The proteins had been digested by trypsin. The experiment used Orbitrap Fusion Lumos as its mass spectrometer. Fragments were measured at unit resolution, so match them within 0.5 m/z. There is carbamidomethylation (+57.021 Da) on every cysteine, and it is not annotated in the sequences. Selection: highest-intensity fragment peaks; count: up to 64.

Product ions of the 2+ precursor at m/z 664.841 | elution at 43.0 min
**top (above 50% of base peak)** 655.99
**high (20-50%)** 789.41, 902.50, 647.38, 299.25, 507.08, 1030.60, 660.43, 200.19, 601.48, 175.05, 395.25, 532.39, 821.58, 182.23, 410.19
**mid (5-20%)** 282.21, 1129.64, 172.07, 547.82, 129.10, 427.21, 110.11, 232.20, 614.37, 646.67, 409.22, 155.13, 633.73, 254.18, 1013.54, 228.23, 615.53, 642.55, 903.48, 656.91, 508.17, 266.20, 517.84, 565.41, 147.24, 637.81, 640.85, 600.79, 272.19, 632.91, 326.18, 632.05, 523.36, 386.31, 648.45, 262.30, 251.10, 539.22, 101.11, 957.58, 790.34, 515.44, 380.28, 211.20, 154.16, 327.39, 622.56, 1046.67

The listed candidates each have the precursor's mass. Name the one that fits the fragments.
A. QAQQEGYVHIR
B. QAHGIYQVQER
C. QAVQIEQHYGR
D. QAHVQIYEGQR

C. The b and y ions that match come to 6 for A, 7 for B, 15 for C and 7 for D.

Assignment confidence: secure
Assigned peaks:
175.05 y1+
232.20 y2+
395.25 y3+
532.39 y4+
660.43 y5+
789.41 y6+
902.50 y7+
1030.60 y8+
1129.64 y9+
565.41 y9++
600.79 y10++
200.19 b2+
299.25 b3+
427.21 b4+
515.44 y4-NH3+
386.31 y6-H2O++
1013.54 y8-NH3+
507.08 y8-H2O++
182.23 b2-H2O+
282.21 b3-NH3+
409.22 b4-H2O+
410.19 b4-NH3+
523.36 b5-NH3+
101.11 a1+
172.07 a2+
655.99 prec-H2O++
110.11 H immonium
790.34 y6+ isotope
903.48 y7+ isotope